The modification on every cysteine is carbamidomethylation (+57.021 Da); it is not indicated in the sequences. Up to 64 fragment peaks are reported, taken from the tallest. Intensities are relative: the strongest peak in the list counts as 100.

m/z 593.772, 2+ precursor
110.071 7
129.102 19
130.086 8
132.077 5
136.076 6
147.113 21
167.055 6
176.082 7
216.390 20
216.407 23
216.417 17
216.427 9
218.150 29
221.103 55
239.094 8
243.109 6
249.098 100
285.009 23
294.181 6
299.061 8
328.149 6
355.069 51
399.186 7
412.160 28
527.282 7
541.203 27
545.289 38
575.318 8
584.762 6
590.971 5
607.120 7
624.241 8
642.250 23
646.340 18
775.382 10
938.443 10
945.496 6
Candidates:
  [Gln->pyro-Glu]-QHYETPTEAK, confident, 99%
Mods: cyclisation to pyroglutamate on the N-terminus
Elemental formula: C52H75N13O19
Monoisotopic mass: 1185.5302 Da
Share of listed intensity explained: 67%
Bond coverage: 6 of 9
Neutral mass: 1185.529 Da
Ion assignments: 110.071 -> imm H; 129.102 -> y1-H2O+; 130.086 -> y1-NH3+; 136.076 -> imm Y; 147.113 -> y1+; 218.150 -> y2+; 221.103 -> a2+; 249.098 -> b2+; 328.149 -> internal ETP; 399.186 -> internal PTEA; 412.160 -> b3+; 527.282 -> y5-H2O+; 541.203 -> b4+; 545.289 -> y5+; 584.762 -> p-H2O++; 624.241 -> b5-H2O+; 642.250 -> b5+; 646.340 -> y6+; 775.382 -> y7+; 938.443 -> y8+

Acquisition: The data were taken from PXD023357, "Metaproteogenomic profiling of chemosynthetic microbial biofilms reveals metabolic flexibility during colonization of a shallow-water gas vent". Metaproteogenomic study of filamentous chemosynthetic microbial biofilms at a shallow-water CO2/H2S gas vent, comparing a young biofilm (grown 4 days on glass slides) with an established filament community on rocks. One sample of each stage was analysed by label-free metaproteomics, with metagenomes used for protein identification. The proteins were cleaved with trypsin.